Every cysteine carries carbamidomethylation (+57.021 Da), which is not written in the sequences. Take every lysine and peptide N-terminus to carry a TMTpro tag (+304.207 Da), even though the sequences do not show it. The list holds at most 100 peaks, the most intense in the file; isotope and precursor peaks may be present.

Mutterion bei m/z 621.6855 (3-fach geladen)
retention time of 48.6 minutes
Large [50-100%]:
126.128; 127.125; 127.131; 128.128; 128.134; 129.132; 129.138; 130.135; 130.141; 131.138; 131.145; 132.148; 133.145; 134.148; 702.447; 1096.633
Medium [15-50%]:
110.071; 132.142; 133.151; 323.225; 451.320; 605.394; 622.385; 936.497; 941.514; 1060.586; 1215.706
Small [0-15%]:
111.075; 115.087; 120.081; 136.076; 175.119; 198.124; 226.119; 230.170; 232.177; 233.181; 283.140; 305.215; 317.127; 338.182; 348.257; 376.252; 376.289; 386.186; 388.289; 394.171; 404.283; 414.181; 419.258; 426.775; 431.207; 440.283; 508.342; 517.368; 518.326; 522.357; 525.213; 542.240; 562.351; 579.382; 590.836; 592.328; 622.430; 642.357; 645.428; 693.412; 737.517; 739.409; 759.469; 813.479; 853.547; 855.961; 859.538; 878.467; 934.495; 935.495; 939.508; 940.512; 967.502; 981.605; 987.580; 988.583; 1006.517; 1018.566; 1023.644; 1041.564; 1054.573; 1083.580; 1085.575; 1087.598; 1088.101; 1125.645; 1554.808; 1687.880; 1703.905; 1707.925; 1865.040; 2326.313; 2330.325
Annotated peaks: 110.071 = imm(H), 111.075 = imm(H) iso1, 126.128 = tag reporter, 127.125 = tag reporter, 127.131 = tag reporter, 128.128 = tag reporter, 128.134 = tag reporter, 129.132 = tag reporter, 129.138 = tag reporter, 130.135 = tag reporter, 130.141 = tag reporter, 131.138 = tag reporter, 131.145 = tag reporter, 132.142 = tag reporter, 132.148 = tag reporter, 133.145 = tag reporter, 133.151 = tag reporter, 134.148 = tag reporter, 305.215 = tag ion, 376.289 = a1, 404.283 = b1, 451.320 = y1, 517.368 = b2, 562.351 = y2-NH3, 579.382 = y2, 645.428 = b3, 739.409 = y3, 759.469 = b4, 987.580 = b6
Assignment: VLQNVEHCQK
Conf.: high
Other candidates: none found
Calculated mass: 1862.0329 Da
Species: Rattus norvegicus

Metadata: Biological source: Rattus norvegicus. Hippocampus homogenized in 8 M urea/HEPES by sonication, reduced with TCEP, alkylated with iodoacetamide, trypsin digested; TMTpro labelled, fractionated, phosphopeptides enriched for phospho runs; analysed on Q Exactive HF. Enzymatic digestion was performed using trypsin. Note that the instrument was Q Exactive HF.